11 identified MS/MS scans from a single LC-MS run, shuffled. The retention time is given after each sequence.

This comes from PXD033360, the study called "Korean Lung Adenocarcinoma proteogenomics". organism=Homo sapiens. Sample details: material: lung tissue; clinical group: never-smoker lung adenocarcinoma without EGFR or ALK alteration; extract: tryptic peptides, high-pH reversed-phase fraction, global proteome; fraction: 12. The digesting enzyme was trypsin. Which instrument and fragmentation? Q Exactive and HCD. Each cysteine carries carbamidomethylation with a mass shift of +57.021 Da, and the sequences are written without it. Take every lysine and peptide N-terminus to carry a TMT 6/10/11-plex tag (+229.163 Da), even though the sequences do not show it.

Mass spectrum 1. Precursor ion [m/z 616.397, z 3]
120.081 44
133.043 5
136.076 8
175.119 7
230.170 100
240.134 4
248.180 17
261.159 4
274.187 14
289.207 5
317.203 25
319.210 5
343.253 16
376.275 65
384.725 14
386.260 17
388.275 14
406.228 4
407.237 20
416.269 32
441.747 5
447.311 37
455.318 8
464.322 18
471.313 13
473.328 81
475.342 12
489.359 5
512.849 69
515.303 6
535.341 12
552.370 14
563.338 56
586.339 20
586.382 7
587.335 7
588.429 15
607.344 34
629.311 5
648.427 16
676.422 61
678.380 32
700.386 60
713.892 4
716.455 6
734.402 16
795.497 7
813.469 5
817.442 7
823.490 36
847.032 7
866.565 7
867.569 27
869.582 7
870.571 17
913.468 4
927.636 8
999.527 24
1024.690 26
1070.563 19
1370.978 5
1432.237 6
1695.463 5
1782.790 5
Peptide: SVFLFPPKPK [strong]; alternatively SVFIFPPKPK [very weak]
The sequence fits with Ile and with Leu.
Marked peaks for the leading candidate: 120.08 is imm(F), 230.17 is whole tag, 261.16 is internal-FL, 289.21 is a1, 317.20 is b1, 376.28 is y1, 388.28 is a2, 416.27 is b2, 455.32 is y2-H2O, 464.32 is y4^2, 473.33 is y2, 512.85 is y5^2, 535.34 is a3, 552.37 is internal-PPK, 563.34 is b3, 586.38 is y6^2, 648.43 is a4, 676.42 is b4, 716.46 is y8^2, 795.50 is a5, 823.49 is b5, 927.64 is y4, 1024.69 is y5
RT (min): 139.5

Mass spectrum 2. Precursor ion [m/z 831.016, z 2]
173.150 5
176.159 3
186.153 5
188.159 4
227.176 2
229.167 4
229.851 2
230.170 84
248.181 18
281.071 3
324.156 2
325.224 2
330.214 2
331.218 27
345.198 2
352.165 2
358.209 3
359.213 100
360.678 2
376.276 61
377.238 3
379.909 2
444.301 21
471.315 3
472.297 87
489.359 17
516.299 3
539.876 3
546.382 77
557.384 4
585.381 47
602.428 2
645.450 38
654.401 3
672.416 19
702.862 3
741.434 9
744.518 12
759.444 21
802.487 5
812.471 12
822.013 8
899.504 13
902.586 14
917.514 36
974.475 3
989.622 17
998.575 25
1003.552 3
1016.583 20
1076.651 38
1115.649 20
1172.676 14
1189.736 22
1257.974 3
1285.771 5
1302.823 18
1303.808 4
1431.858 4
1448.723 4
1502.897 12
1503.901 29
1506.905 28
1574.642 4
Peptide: EIISSASVVGLK [very strong]
Marked peaks: 227.18 is internal-II, 230.17 is whole tag, 331.22 is a1, 359.21 is b1, 376.28 is y1, 444.30 is a2, 472.30 is b2, 489.36 is y2, 546.38 is y3, 557.38 is a3, 585.38 is b3, 645.45 is y4, 654.40 is b4-H2O, 672.42 is b4, 741.43 is b5-H2O, 744.52 is y5, 759.44 is b5, 812.47 is b6-H2O, 822.01 is precursor-H2O^2, 899.50 is b7-H2O, 902.59 is y7, 917.51 is b7, 989.62 is y8, 998.58 is b8-H2O, 1016.58 is b8, 1076.65 is y9, 1115.65 is b9, 1172.68 is b10, 1189.74 is y10, 1302.82 is y11
RT (min): 141.9

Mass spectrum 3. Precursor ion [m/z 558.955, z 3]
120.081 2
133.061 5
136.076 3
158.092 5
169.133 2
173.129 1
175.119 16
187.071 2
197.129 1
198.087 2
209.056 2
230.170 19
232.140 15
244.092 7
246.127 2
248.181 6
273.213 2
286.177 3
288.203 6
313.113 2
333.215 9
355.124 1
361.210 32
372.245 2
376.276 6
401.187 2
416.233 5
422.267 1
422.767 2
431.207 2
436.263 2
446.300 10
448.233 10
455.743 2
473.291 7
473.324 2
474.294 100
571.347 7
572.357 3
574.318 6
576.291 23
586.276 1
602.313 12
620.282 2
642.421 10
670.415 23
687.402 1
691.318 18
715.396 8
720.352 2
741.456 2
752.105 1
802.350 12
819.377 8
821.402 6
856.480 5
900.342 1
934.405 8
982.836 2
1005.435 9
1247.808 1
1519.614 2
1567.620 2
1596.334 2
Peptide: MLPVADQDQCIR [very strong]
Marked peaks: 158.09 is y1-NH3, 169.13 is internal-PV-CO, 175.12 is y1, 187.07 is internal-AD, 197.13 is internal-PV, 230.17 is whole tag, 244.09 is internal-DQ, 288.20 is y2, 333.22 is a1, 361.21 is b1, 401.19 is y6-H2O^2, 431.21 is y3-NH3, 446.30 is a2, 448.23 is y3, 474.29 is b2, 571.35 is b3, 576.29 is y4, 642.42 is a4, 670.42 is b4, 691.32 is y5, 741.46 is b5, 802.35 is y6-NH3, 819.38 is y6, 856.48 is b6, 934.41 is y7, 1005.44 is y8
RT (min): 118.3

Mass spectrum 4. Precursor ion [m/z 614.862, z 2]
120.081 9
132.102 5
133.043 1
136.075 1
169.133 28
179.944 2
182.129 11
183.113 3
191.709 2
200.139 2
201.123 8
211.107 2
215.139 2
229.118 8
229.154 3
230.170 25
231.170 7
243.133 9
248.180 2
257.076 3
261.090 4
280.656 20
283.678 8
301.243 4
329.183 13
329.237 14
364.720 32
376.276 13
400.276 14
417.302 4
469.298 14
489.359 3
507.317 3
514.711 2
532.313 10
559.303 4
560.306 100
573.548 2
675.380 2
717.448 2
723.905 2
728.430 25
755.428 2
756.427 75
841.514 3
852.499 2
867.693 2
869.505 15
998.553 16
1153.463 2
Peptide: VACPVIEVI [very strong]
Marked peaks: 132.10 is y1, 133.04 is imm(C(cam)), 201.12 is internal-EV-CO, 211.11 is internal-EV-H2O, 215.14 is internal-IE-CO, 229.12 is internal-EV, 230.17 is whole tag, 231.17 is y2, 243.13 is internal-IE, 301.24 is a1, 329.24 is b1, 400.28 is b2, 532.31 is a3, 560.31 is b3, 728.43 is a5, 756.43 is b5, 841.51 is a6, 869.51 is b6, 998.55 is b7
RT (min): 163.1

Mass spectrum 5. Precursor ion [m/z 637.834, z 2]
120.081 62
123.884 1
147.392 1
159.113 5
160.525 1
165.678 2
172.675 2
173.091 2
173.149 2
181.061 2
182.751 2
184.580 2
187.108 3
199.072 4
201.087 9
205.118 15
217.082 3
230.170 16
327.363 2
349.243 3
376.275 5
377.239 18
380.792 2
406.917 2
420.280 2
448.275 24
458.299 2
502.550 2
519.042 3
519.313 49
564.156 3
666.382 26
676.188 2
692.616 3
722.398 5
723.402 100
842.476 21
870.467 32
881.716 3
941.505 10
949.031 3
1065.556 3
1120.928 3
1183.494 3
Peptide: FAAFGFAESV [very strong]
Marked peaks: 120.08 is imm(F), 173.09 is internal-AE-CO, 187.11 is y2-H2O, 199.07 is internal-ES-H2O, 201.09 is internal-AE, 205.12 is y2, 217.08 is internal-ES, 230.17 is whole tag, 349.24 is a1, 377.24 is b1, 420.28 is a2, 448.28 is b2, 519.31 is b3, 666.38 is b4, 723.40 is b5, 842.48 is a6, 870.47 is b6, 941.51 is b7
RT (min): 172.5

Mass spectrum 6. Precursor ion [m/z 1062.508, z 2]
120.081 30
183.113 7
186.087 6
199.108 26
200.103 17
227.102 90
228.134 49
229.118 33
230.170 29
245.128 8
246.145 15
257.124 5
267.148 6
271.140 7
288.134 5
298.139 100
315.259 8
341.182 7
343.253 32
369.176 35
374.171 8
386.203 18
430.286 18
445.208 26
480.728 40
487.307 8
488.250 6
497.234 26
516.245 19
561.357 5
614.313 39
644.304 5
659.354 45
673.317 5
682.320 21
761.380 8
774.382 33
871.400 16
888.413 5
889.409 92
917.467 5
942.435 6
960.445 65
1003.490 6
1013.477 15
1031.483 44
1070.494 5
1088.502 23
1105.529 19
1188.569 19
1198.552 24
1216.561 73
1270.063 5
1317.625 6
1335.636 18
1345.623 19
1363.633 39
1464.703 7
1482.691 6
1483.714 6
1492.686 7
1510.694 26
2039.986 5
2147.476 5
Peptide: LSGGDDDAAGQFFPEAAQV [very strong]
Marked peaks: 120.08 is imm(F), 186.09 is internal-GQ, 199.11 is internal-PE-CO, 200.10 is internal-AQ, 227.10 is internal-PE, 228.13 is y2-H2O, 229.12 is y2-NH3, 230.17 is whole tag, 245.13 is internal-FP, 246.15 is y2, 257.12 is internal-AGQ, 271.14 is internal-AAQ, 298.14 is internal-PEA, 315.26 is a1, 343.25 is b1, 369.18 is internal-PEAA, 374.17 is internal-FPE, 430.29 is b2, 445.21 is internal-FPEA, 487.31 is b3, 497.23 is internal-PEAAQ, 614.31 is y6, 659.35 is b5, 761.38 is y7, 774.38 is b6, 871.40 is b7-H2O, 889.41 is b7, 942.44 is b8-H2O, 960.45 is b8, 1003.49 is a9, 1013.48 is b9-H2O, 1031.48 is b9, 1070.49 is b10-H2O, 1088.50 is b10, 1188.57 is a11, 1198.55 is b11-H2O, 1216.56 is b11, 1335.64 is a12, 1345.62 is b12-H2O, 1363.63 is b12, 1492.69 is b13-H2O, 1510.69 is b13
RT (min): 163.3

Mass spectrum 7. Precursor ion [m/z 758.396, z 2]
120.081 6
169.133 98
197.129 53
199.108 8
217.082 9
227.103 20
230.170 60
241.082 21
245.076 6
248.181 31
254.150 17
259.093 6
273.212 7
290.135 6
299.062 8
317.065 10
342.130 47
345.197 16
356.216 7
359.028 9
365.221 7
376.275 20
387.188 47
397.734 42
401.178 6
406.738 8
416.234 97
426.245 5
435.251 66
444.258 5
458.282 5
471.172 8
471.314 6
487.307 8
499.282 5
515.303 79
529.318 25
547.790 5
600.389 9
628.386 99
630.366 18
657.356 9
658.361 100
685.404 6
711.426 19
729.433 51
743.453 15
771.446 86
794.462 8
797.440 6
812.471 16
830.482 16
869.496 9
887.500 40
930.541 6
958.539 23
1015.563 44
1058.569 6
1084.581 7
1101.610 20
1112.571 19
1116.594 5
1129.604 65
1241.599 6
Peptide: ADVLTTGAGNPVGD [very strong]
Marked peaks: 169.13 is internal-PV-CO, 197.13 is internal-PV, 230.17 is whole tag, 254.15 is internal-PVG, 273.21 is a1, 290.14 is y3, 387.19 is y4, 416.23 is b2, 487.31 is a3, 515.30 is b3, 600.39 is a4, 628.39 is b4, 711.43 is b5-H2O, 729.43 is b5, 812.47 is b6-H2O, 830.48 is b6, 869.50 is b7-H2O, 887.50 is b7, 930.54 is a8, 958.54 is b8, 1015.56 is b9, 1101.61 is a10, 1112.57 is b10-NH3, 1129.60 is b10
RT (min): 129.9

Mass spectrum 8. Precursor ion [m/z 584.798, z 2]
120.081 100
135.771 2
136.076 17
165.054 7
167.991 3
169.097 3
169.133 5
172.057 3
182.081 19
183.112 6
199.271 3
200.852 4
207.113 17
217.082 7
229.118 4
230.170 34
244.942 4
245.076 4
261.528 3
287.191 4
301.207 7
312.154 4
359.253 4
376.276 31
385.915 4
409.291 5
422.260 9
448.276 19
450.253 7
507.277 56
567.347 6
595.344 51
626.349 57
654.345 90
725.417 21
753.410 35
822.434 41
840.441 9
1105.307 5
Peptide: GYGFVSFY [very strong]
Marked peaks: 120.08 is imm(F), 136.08 is imm(Y), 182.08 is y1, 230.17 is whole tag, 287.19 is b1, 422.26 is a2, 450.25 is b2, 507.28 is b3, 626.35 is a4, 654.35 is b4, 725.42 is a5, 753.41 is b5, 822.43 is b6-H2O, 840.44 is b6
RT (min): 167.1

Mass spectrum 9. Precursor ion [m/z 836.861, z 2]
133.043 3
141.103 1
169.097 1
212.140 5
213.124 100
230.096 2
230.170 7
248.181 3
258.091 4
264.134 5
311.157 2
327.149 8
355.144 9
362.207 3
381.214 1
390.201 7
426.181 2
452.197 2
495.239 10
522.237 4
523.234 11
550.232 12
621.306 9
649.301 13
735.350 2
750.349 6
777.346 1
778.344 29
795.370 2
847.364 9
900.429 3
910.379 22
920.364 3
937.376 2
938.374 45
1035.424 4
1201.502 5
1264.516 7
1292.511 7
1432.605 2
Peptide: CCVECPPCPAPP [very strong]
Marked peaks: 133.04 is imm(C(cam)), 141.10 is internal-PA-CO, 169.10 is internal-PA, 213.12 is y2, 230.10 is internal-CP-CO, 230.17 is whole tag, 258.09 is internal-CP, 355.14 is internal-CPP, 362.21 is a1, 381.21 is y4, 390.20 is b1, 426.18 is internal-PCPA, 452.20 is internal-PPCP, 522.24 is a2, 523.23 is internal-PPCPA, 550.23 is b2, 621.31 is a3, 649.30 is b3, 735.35 is y7, 750.35 is a4, 778.34 is b4, 910.38 is a5, 920.36 is b5-H2O, 938.37 is b5, 1035.42 is b6, 1264.52 is a8, 1292.51 is b8
RT (min): 109.2

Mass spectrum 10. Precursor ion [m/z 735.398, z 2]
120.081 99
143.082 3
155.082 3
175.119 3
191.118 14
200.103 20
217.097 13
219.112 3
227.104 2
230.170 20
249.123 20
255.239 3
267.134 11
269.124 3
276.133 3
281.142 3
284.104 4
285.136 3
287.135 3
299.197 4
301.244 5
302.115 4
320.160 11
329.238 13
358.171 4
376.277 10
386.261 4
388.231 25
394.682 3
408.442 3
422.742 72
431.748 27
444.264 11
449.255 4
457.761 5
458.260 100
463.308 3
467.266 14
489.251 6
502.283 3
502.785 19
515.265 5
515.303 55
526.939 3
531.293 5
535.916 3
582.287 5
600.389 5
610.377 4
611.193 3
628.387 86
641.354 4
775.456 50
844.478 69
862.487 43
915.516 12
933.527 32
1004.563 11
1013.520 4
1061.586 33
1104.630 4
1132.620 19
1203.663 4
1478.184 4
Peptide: VGEIFSAAGAAFT [very strong]
Marked peaks: 120.08 is imm(F), 143.08 is internal-AA, 191.12 is internal-AF-CO, 200.10 is internal-AAG, 219.11 is internal-AF, 230.17 is whole tag, 249.12 is y2-H2O, 267.13 is y2, 287.14 is internal-SAAG, 301.24 is a1, 320.16 is y3-H2O, 329.24 is b1, 386.26 is b2, 515.30 is b3, 600.39 is a4, 610.38 is b4-H2O, 628.39 is b4, 775.46 is b5, 844.48 is b6-H2O, 862.49 is b6, 915.52 is b7-H2O, 933.53 is b7, 1004.56 is b8, 1061.59 is b9, 1104.63 is a10, 1132.62 is b10, 1203.66 is b11
RT (min): 170.9

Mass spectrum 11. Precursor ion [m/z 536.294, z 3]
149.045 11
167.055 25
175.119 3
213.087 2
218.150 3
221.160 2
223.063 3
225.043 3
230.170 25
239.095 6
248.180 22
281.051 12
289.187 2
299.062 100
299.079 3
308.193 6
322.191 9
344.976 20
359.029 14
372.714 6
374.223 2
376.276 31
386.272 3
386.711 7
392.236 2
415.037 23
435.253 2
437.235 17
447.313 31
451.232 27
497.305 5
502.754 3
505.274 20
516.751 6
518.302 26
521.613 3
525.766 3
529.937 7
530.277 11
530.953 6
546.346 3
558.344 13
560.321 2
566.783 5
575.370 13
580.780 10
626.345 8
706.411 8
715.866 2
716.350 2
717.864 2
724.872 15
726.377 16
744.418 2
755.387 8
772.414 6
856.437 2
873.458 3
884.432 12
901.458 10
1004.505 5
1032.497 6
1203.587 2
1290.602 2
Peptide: RQEEEMQAK [very strong]
Marked peaks: 230.17 is whole tag, 322.19 is b3^2, 376.28 is y1, 386.27 is b1, 386.71 is b4^2, 447.31 is y2, 451.23 is b5^2, 497.31 is b2-NH3, 516.75 is b6^2, 558.34 is y3-NH3, 575.37 is y3, 580.78 is b7^2, 626.35 is b3-NH3, 706.41 is y4, 744.42 is a4, 755.39 is b4-NH3, 772.41 is b4, 873.46 is a5, 884.43 is b5-NH3, 901.46 is b5, 1004.51 is a6, 1032.50 is b6, 1203.59 is y8-H2O
RT (min): 60.2